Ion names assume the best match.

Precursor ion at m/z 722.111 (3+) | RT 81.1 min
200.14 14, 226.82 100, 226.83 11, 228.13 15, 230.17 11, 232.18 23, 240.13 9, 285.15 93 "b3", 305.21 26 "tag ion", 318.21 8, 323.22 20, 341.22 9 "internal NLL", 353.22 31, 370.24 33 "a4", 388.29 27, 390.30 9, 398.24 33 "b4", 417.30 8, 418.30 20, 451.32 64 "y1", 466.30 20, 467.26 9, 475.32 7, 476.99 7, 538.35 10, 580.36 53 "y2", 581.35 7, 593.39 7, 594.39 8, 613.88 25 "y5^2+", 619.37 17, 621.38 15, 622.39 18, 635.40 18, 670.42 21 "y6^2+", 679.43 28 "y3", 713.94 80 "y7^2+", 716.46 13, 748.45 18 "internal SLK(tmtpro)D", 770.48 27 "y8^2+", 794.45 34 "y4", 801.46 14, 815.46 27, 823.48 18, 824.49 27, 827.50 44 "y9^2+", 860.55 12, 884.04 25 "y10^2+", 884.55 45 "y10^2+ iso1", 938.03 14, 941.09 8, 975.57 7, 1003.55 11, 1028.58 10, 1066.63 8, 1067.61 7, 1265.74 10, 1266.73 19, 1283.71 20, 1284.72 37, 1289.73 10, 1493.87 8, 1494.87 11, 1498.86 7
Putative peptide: IGNLLNLSLK(tmtpro)DVEK(tmtpro) (firm, 99%)
Bond coverage: 11 of 13
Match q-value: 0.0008
Organism: Bdellovibrio bacteriovorus
Observed mass: 2163.311 Da

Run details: Protease for the digest: trypsin. Mass spectrometer: Orbitrap Fusion Lumos.